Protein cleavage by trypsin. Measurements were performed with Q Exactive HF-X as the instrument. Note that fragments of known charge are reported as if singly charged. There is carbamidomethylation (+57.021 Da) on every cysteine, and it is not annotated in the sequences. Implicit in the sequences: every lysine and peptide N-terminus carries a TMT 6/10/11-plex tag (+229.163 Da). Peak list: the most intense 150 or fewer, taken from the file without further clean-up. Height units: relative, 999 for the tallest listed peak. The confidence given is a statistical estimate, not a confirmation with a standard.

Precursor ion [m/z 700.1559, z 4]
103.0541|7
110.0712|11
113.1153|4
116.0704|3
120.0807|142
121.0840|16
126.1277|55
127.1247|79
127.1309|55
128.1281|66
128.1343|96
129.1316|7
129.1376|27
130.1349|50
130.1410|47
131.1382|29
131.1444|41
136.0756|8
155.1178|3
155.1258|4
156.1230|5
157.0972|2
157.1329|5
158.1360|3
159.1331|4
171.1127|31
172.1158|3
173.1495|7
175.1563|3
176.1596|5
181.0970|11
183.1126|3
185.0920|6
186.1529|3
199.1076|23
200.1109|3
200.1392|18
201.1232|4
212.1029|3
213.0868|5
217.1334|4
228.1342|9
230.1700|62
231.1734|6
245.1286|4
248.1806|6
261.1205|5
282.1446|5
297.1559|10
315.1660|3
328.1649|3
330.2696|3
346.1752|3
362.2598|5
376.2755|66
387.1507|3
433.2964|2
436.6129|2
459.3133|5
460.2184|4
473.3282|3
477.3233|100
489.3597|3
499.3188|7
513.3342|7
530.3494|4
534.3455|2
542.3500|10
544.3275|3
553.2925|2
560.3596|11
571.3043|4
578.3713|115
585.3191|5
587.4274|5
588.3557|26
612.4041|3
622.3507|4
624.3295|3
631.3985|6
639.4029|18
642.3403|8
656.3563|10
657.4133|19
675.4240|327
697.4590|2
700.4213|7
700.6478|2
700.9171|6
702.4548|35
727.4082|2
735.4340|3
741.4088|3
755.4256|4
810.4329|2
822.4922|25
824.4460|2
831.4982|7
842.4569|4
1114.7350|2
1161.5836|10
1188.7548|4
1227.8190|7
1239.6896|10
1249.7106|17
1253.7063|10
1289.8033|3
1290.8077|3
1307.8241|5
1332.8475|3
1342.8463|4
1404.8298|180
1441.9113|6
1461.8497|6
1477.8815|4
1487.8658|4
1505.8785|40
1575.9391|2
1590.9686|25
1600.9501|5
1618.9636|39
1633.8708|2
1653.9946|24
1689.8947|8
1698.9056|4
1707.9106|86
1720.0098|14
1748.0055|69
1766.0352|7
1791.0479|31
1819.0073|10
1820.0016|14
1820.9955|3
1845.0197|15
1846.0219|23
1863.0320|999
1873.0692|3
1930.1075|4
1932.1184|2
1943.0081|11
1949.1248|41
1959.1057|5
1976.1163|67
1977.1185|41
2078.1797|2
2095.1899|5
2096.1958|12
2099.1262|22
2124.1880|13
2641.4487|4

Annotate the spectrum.
120.0807 [imm. F], 121.0840 [imm. F M+1], 126.1277 [tag reporter], 127.1247 [tag reporter], 127.1309 [tag reporter], 128.1281 [tag reporter], 128.1343 [tag reporter], 129.1316 [tag reporter], 129.1376 [tag reporter], 130.1349 [tag reporter], 130.1410 [tag reporter], 131.1382 [tag reporter], 131.1444 [tag reporter], 171.1127 [internal PT-CO], 172.1158 [internal PT-CO M+1], 181.0970 [internal PT-H2O], 199.1076 [internal PT], 200.1109 [internal PT M+1], 217.1334 [internal FP-CO], 230.1700 [whole tag], 231.1734 [whole tag M+1], 245.1286 [internal FP], 328.1649 [internal FPT-H2O], 346.1752 [internal FPT], 376.2755 [y1], 459.3133 [y2-H2O], 477.3233 [y2], 560.3596 [y3-H2O], 578.3713 [y3], 587.4274 [b1], 588.3557 [internal EKT], 657.4133 [y4-H2O], 675.4240 [y4], 702.4548 [b2], 822.4922 [y5], 831.4982 [b3], 1188.7548 [b4], 1289.8033 [b5], 1290.8077 [b5 M+1], 1404.8298 [b6], 1477.8815 [a7], 1487.8658 [b7-H2O], 1505.8785 [b7], 1590.9686 [a8], 1600.9501 [b8-H2O], 1618.9636 [b8], 1720.0098 [a9], 1748.0055 [b9], 1845.0197 [b10-H2O], 1846.0219 [b10-H2O M+1], 1863.0320 [b10], 1959.1057 [b11-NH3], 1976.1163 [b11], 1977.1185 [b11 M+1]

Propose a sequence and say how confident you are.
KDEKTDTLEDLFPTTK, 99%

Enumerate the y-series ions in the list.
y1, y2, y3, y4 and y5.

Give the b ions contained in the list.
b1, b2, b3, b4, b5, b6, b7, b8, b9, b10 and b11.

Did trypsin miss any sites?
Count: 2. Location: after K1 and K4.

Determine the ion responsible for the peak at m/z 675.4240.
The peak at m/z 675.4240 comes from y4, that is, the last 4 residues (PTTK), charge 1+.